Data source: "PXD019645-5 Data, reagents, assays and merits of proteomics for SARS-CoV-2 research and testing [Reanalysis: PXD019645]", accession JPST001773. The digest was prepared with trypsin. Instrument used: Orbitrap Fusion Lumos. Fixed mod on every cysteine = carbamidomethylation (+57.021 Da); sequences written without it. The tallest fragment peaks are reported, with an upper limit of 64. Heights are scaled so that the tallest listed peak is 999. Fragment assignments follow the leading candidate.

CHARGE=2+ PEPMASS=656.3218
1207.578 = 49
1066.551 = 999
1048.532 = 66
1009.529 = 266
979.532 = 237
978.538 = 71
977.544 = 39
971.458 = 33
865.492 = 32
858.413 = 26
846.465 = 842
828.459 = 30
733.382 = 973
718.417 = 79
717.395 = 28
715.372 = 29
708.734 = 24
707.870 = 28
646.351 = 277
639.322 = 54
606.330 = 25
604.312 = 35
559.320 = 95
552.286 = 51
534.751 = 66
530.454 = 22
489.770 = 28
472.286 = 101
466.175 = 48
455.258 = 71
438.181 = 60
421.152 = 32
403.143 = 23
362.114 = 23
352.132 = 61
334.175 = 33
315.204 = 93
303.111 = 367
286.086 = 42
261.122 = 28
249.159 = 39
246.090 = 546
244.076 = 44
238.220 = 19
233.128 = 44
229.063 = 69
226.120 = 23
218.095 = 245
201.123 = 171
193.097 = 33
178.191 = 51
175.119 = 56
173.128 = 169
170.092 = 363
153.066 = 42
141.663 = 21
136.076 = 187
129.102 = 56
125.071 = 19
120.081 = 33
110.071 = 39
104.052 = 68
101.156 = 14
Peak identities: y1 +R 175.119 | y4 +PIS 472.286 | y5 +S 559.320 | y6 +S 646.351 | y7 +S 733.382 | y8 +L 846.465 | y9 +Y 1009.529 | y10 +G 1066.551 | b2 +NM 246.090 | b3 +G 303.111 | b4 +Y 466.175 | y4-NH3 455.258 | y7-H2O 715.372 | y8-H2O 828.459 | y10-H2O 1048.532 | b2-NH3 229.063 | b3-NH3 286.086 | a2 218.095 | a4 438.181 | int LS-CO 173.128 | int LS 201.123 | int GYL 334.175 | int MGY 352.132 | imm. M 104.052 | imm. Y 136.076
Peptide matches:
- NMGYLSSSPISR 0.99
PTMs: none
Molecular formula: C55H90N16O19S
Error: +0.1 ppm
Bonds covered: 8 of 11
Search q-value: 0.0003
Residues the ladder does not order: N1-M2, P9-S11